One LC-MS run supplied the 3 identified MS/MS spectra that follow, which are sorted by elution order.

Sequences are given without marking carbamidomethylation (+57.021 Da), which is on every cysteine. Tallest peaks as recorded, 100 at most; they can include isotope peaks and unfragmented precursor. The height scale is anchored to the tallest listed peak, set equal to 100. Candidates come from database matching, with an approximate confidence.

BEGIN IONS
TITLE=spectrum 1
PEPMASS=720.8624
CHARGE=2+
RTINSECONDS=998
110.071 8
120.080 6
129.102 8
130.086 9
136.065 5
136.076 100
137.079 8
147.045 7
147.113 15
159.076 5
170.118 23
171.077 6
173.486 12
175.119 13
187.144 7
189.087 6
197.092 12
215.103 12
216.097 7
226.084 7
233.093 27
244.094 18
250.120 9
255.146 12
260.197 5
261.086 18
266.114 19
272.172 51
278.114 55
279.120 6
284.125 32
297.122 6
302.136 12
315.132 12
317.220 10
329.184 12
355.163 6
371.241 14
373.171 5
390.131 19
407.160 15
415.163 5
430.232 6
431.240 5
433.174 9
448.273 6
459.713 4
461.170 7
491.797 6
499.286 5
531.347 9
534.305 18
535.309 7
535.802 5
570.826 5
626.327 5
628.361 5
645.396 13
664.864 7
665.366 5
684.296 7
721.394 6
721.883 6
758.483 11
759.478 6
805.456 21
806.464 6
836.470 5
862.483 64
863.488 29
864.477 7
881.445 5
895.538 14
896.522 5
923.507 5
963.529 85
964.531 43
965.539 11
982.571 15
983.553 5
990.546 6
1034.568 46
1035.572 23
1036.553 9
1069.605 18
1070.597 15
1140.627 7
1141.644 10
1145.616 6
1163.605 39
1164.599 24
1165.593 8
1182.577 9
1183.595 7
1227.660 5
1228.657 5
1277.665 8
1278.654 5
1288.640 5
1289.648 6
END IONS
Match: YNEATGGK[hydroxyisobutyryl]YVPR (90%)
Calculated mass: 1439.7045 Da | Error: +4.0 ppm | Matched intensity: 63% | Measured neutral mass: 1439.710 Da | Stretches of unproven order: G7-K8
What each peak is: Y immonium (136.076); Y immonium M+1 (137.079); int(TG) (159.076); y1 (175.119); int(TGG) (216.097); int(NE-H2O) (226.084); int(NE) (244.094); a2 (250.120); y2-NH3 (255.146); b2-NH3 (261.086); y2 (272.172); b2 (278.114); b2 M+1 (279.120); int(EAT-H2O) (284.125); int(NEA-H2O) (297.122); int(EAT) (302.136); int(NEA) (315.132); int(GGK[hydroxyisobutyryl]) (329.184); y3 (371.241); b3-NH3 (390.131); b3 (407.160); int(TGGK[hydroxyisobutyryl]) (430.232); b4-NH3 (461.170); y4 (534.305); y4 M+1 (535.309); y6 (805.456); y6 M+1 (806.464); y7 (862.483); y7 M+1 (863.488); y8 (963.529); y8 M+1 (964.531); y8 M+2 (965.539); y9 (1034.568); y9 M+1 (1035.572); y10 (1163.605); y10 M+1 (1164.599); y10 M+2 (1165.593); y11 (1277.665)

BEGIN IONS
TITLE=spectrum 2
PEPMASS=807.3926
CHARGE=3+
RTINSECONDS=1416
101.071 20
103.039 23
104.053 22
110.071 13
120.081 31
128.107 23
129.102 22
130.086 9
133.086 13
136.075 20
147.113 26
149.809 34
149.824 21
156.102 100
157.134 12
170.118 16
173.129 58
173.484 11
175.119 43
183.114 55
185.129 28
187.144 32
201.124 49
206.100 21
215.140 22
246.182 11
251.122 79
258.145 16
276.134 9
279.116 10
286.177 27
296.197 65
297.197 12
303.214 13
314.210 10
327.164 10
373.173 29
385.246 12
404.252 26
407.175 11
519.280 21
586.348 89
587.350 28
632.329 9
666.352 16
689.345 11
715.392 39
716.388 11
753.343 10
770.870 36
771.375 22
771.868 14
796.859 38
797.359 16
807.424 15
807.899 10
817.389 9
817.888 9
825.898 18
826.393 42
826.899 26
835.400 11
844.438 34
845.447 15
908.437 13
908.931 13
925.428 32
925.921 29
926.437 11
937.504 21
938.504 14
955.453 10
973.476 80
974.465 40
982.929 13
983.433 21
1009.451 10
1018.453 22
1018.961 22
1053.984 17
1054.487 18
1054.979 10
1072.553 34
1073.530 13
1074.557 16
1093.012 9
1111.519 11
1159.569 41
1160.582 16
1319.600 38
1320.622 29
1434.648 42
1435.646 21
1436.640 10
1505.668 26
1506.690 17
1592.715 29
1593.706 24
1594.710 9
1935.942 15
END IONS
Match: VTLAAN[Deamidated]GK[Lactyl]SADCSVEEEPWKR (90%)
Calculated mass: 2419.1326 Da | Error: +9.7 ppm | Matched intensity: 53% | Organism: Mus musculus | Measured neutral mass: 2419.156 Da | Stretches of unproven order: V1-T2, G7-K8, P18-W19
What each peak is: int(LA-CO) (157.134); a2 (173.129); y1 (175.119); b2-H2O (183.114); int(LA) (185.129); int(TL-CO) (187.144); b2 (201.124); int(TL) (215.140); int(GK[Lactyl]) (258.145); int(TLA) (286.177); b3-H2O (296.197); b3-H2O M+1 (297.197); y2 (303.214); b3 (314.210); int(N[Deamidated]GK[Lactyl]) (373.173); b4 (385.246); y4 (586.348); y4 M+1 (587.350); y5 (715.392); y12^2 (753.343); y13^2 (796.859); y13^2 M+1 (797.359); y6 (844.438); y6 M+1 (845.447); y15^2 (925.428); y7-H2O (955.453); y7 (973.476); y16^2 (982.929); y16^2 M+1 (983.433); y17-H2O^2 (1009.451); y17^2 (1018.453); y17^2 M+1 (1018.961); y18^2 (1053.984); y18^2 M+1 (1054.487); y8 (1072.553); y9 (1159.569); y9 M+1 (1160.582); y10 (1319.600); y11 (1434.648); y11 M+1 (1435.646); y11 M+2 (1436.640); y12 (1505.668); y13 (1592.715); y13 M+1 (1593.706); y13 M+2 (1594.710)

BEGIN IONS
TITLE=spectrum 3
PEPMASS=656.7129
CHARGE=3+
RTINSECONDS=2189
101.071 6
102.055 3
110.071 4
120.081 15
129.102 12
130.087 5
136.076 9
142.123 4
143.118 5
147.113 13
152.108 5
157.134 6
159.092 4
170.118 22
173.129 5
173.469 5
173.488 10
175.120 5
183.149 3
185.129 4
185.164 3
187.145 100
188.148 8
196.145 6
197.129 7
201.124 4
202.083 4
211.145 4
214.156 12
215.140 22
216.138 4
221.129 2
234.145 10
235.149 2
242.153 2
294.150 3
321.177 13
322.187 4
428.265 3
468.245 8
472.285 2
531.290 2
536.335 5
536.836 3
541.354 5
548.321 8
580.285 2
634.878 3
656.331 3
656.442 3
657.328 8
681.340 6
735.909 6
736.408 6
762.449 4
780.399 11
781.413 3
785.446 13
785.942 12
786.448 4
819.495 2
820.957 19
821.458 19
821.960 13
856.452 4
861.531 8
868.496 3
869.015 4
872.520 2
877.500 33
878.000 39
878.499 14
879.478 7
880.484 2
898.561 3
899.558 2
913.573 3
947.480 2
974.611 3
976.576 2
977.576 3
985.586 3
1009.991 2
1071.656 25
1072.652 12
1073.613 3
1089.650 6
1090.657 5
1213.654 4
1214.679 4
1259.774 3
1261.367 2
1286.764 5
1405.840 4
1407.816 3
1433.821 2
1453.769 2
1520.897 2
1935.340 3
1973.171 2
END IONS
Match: TILAVTRPFISSK[hydroxyisobutyryl]FSSK (85%)
Calculated mass: 1967.1092 Da | Error: +3.9 ppm | Matched intensity: 58% | Organism: Mus musculus | Measured neutral mass: 1967.117 Da | Stretches of unproven order: T1-I2, T6-R7, P8-I10
What each peak is: F immonium (120.081); y1-H2O (129.102); y1-NH3 (130.087); y1 (147.113); int(LA-CO) (157.134); int(VT-CO) (173.129); int(LA) (185.129); a2 (187.145); a2 M+1 (188.148); b2-H2O (197.129); int(VT) (201.124); b2 (215.140); y2-H2O (216.138); y2 (234.145); y2 M+1 (235.149); y3 (321.177); int(AVTR) (428.265); y4 (468.245); b12-H2O^2 (634.878); y12^2 (735.909); y12^2 M+1 (736.408); y13^2 (785.446); y13^2 M+1 (785.942); y13^2 M+2 (786.448); y14^2 (820.957); y14^2 M+1 (821.458); y14^2 M+2 (821.960); y7 (856.452); y15-H2O^2 (868.496); y15^2 (877.500); y15^2 M+1 (878.000); y15^2 M+2 (878.499); y10 (1213.654); b12 (1286.764); y12-NH3 (1453.769)

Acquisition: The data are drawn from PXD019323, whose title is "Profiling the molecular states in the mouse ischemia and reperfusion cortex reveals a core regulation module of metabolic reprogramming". Taxon: Mus musculus. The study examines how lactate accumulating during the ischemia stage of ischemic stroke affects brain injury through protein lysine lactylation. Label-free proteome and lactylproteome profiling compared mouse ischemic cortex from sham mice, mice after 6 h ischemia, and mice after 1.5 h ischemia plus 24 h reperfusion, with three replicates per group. Proteins were cut into peptides with trypsin. Setup: Q Exactive Plus, HCD.